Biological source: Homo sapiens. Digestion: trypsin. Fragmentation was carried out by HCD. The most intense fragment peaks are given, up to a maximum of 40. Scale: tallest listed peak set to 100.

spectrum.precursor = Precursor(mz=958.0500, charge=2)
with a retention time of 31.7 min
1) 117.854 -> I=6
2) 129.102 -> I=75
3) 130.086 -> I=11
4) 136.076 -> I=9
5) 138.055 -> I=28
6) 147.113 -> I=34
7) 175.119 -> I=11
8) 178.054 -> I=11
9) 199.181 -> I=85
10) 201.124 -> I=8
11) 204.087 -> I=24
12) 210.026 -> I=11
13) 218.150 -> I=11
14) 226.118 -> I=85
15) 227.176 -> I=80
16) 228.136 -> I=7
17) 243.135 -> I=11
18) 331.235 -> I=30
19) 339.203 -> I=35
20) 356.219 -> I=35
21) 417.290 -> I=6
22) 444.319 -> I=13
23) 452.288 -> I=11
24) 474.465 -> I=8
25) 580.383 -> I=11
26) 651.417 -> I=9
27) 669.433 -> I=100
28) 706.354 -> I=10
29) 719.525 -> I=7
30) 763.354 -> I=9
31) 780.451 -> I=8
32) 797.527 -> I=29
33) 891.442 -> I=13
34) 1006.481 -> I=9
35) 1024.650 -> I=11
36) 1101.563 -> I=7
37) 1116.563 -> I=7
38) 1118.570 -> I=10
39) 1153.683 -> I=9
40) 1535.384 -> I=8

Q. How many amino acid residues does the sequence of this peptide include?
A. Its length is 16 residues.

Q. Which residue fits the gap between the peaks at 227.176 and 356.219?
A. Difference 129.043, in line with glutamate (E) (residue mass 129.043).

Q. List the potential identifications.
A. LLEYDKENIKPQILAK (very strong)

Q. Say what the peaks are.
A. 147.11 [y1+]; 218.15 [y2+]; 331.24 [y3+]; 444.32 [y4+]; 669.43 [y6+]; 797.53 [y7+]; 1024.65 [y9+]; 1153.68 [y10+]; 780.45 [y13++]; 227.18 [b2+]; 356.22 [b3+]; 891.44 [b7+]; 1118.57 [b9+]; 129.10 [y1-H2O+]; 130.09 [y1-NH3+]; 201.12 [y2-NH3+]; 1101.56 [b9-NH3+]; 199.18 [a2+]; 226.12 [PQ internal]; 228.14 [NI internal]; 243.14 [LE internal]; 339.20 [PQI internal]; 452.29 [PQIL internal]; 136.08 [immonium Y]

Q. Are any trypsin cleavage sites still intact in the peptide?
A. No cut occurred after K6, so the count is 1.